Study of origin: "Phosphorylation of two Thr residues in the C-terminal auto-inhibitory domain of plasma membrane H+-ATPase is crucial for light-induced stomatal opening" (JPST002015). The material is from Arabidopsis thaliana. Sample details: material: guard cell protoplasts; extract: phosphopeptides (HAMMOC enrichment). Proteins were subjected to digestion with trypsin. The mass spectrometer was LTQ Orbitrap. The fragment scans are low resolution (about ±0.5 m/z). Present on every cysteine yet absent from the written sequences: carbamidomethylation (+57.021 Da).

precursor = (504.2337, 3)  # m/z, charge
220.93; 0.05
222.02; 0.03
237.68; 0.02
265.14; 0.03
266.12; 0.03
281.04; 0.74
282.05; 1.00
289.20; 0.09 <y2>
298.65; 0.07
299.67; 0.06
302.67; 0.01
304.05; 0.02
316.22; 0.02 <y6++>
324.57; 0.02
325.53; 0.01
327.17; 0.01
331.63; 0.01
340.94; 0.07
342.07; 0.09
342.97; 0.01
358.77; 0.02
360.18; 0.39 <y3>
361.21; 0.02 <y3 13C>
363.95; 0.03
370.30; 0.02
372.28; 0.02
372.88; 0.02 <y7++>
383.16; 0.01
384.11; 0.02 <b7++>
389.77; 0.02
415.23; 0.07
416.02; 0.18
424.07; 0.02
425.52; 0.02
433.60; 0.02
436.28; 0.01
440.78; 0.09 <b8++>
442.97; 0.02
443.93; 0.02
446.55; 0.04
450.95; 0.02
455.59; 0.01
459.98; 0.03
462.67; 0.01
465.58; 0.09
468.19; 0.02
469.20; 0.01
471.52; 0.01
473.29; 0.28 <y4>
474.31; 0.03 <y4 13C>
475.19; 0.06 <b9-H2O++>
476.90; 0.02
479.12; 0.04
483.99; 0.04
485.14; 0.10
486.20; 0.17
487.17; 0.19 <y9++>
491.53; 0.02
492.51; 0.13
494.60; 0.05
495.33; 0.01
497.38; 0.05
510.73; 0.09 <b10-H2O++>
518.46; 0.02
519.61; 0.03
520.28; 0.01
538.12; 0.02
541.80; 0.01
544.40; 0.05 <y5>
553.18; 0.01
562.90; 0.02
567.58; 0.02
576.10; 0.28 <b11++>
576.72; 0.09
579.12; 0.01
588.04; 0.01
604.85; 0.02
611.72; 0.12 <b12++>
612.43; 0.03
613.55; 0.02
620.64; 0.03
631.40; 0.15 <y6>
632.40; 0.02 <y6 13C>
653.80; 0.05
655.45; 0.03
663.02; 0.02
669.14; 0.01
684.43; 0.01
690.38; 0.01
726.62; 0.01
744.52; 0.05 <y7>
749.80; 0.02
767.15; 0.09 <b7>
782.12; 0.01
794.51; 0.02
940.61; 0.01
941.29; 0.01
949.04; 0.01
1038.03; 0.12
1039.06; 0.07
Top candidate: GES(+79.97)ANDILSALANR [0.99]
Modifications: phosphorylation on S3 | Elemental formula: C58H100N19O26P | Calculated monoisotopic mass: 1509.6825 Da | Precursor error: -2.1 ppm | Share of listed intensity explained: 32% | Cleavages seen: 7 of 13 | Protein match: Phosphatidylinositol-3-phosphatase SAC1 (SAC1, Q7XZU3) | Position in protein: 470-483 | Taxon: Arabidopsis thaliana | Order not fixed by the main ion series: G1-N5, D6-I7, N13-R14